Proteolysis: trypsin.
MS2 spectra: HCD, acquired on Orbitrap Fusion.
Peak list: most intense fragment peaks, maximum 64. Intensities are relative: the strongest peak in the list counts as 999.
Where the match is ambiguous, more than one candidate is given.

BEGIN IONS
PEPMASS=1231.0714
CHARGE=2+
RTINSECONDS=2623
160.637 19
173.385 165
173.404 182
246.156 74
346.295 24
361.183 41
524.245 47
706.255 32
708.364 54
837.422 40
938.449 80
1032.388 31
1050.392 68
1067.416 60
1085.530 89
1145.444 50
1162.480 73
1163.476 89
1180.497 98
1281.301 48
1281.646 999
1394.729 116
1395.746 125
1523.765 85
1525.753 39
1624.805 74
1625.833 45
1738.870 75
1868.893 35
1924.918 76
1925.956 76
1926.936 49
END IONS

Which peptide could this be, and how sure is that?
SMGNFGQ(+0.98)NTEIPVFTEALYDAR [85%]; SMGN(+0.98)FGQNTEIPVFTEALYDAR [10%]

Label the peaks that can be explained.
246.156: y2
361.183: y3
524.245: y4
706.255: b7-NH3
708.364: y6
837.422: y7
938.449: y8
1050.392: b10-NH3
1067.416: b10
1085.530: y9
1162.480: b11-H2O
1163.476: b11-NH3
1180.497: b11
1281.646: y11
1394.729: y12
1523.765: y13
1624.805: y14
1738.870: y15
1924.918: y17